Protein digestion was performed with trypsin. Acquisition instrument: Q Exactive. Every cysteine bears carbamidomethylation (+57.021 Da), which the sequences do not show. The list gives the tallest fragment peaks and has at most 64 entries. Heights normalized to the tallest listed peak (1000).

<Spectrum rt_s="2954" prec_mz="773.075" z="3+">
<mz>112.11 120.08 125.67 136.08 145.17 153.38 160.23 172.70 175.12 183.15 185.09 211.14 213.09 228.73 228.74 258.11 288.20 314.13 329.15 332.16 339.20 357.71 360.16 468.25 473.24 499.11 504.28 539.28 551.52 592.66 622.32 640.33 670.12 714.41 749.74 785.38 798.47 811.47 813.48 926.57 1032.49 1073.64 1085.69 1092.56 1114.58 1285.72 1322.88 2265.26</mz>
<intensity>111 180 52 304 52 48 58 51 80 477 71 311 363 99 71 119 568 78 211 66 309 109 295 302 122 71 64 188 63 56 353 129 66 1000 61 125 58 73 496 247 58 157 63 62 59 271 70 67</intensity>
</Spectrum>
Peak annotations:
175.12: y1 +R
288.20: y2 +L
504.28: y4 +TD
714.41: y6 +PL
357.71: y6^2
813.48: y7 +V
926.57: y8 +I
1073.64: y9 +F
1285.72: y11 +PD
211.14: b2 +(+26.02)-AL
339.20: b3 +Q
468.25: b4 +E
539.28: b5 +A
640.33: b6 +T
1032.49: b9 +YQT
622.32: b6-H2O
785.38: b7-H2O
183.15: a2
185.09: internal-PD-CO
213.09: internal-PD
258.11: internal-QE
314.13: internal-TPD
329.15: internal-QEA
360.16: internal-PDF
473.24: internal-PDFI
120.08: immonium F
136.08: immonium Y
Proposed peptide: (+26.02)-ALQEATYQTPDFIVPLTDLR
How sure: 85%
Modified residues: an acetaldehyde adduct on the N-terminus
Bond coverage: 13 of 19
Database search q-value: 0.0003
Neutral mass: 2316.203 Da
Order taken from the database: A1-L2, Y7-T9, P10-D11, P15-L16, T17-D18